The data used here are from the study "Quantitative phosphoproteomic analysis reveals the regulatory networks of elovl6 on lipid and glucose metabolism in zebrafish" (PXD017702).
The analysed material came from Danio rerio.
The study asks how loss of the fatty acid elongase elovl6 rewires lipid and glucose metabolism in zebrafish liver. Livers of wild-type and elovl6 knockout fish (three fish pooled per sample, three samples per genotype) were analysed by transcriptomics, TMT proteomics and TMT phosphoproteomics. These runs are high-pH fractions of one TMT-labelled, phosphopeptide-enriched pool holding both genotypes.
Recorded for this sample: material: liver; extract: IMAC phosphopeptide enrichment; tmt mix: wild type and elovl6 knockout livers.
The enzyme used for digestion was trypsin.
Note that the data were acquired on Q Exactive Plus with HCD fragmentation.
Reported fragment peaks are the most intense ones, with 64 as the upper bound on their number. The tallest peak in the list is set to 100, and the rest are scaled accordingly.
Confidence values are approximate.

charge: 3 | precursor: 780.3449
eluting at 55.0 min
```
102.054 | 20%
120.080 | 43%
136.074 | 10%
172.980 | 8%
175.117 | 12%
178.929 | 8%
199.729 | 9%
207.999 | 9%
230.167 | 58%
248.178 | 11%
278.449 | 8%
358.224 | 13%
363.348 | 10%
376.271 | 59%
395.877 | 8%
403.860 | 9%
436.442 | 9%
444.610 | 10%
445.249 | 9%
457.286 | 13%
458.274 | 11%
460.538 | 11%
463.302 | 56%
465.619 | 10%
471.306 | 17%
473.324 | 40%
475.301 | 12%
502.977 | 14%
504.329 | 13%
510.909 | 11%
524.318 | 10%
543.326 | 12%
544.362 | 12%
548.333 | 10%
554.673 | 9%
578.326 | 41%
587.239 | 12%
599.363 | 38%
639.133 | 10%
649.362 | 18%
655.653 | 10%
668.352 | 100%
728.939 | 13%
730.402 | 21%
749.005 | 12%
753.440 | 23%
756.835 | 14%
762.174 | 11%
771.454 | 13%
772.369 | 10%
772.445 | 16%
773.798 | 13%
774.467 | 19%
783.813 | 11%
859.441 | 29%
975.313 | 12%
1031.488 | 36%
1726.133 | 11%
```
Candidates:
* [TMT6plex]-QLQMEGDFS[Phospho]DDDADSK[TMT6plex] - 0.99
Mods: a TMT 6/10/11-plex tag on the N-terminus, phosphorylation on S9 and a TMT 6/10/11-plex tag on K16; Theoretical neutral mass: 2338.0078 Da; Error: +2.2 ppm; Cleavages seen: 10 of 15; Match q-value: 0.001; From protein: Myosin-10 isoform X1 (myh10, A0A8M3BA62); Order taken from the database: G6-D7, F8-D12
Peak identities: [(102.054, "immonium E"), (120.080, "immonium F"), (230.167, "intact tag"), (358.224, "b_1"), (376.271, "y_1"), (463.302, "y_2"), (471.306, "b_2"), (578.326, "y_3"), (599.363, "b_3"), (649.362, "y_4"), (730.402, "b_4"), (859.441, "b_5"), (1031.488, "b_7")]